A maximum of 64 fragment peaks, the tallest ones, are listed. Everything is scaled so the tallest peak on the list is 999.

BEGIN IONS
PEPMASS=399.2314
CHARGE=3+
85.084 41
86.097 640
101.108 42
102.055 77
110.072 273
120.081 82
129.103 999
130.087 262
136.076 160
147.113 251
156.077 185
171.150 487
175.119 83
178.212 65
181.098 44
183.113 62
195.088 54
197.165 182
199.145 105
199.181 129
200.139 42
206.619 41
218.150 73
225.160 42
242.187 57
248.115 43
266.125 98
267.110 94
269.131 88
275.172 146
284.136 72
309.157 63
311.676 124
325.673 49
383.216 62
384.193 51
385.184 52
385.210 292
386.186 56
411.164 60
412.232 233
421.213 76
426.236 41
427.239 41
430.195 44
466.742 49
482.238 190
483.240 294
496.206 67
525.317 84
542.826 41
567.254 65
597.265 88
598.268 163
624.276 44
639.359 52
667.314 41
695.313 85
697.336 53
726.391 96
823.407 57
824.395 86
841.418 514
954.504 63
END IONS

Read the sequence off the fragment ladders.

Precursor: m/z 399.2314; charge: 3+; neutral mass: 1194.672 Da.

The y series is read from the C-terminus and starts from water plus a proton (19.018):
y1 147.113: +128.095 = K
y2 218.150: +71.037 = A
y3 275.172: +57.022 = G
y4 412.232: +137.060 = H
y5 525.317: +113.085 = L/I
y6 639.359: +114.042 = N
y7 726.391: +87.032 = S
y8 841.418: +115.027 = perhaps D
y9 954.504: +113.086 = L/I
The whole peptide (MH+) lies 241.18 above the last y ion, matching a gap (could be K + L/I, in either order)

The steps fix <241.18>L<115.027>SNLHGAK, where a mass stands for residues that they leave open. L is written for L/I.

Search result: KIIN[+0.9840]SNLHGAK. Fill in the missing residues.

241.18: KI, 241.179 by calculation
115.027: N[+0.9840], 115.027 by calculation
The whole peptide comes to 1194.672 Da, against 1194.672 measured.

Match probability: 95%
Matched peaks: y1 147.113, y2 218.150, y3 275.172, y4 412.232, y4 2+ 206.619, y5 525.317, y6 639.359, y7 726.391, y8 841.418, y8 2+ 421.213, y9 954.504, b2 242.187, y1-H2O 129.103, y1-NH3 130.087, y2-H2O 200.139, y8-H2O 823.407, y8-NH3 824.395, b2-NH3 225.160, a1 101.108, internal-HGA 266.125, internal-IN[+0.9840]SN 430.195, imm(L/I) 86.097, imm(H) 110.072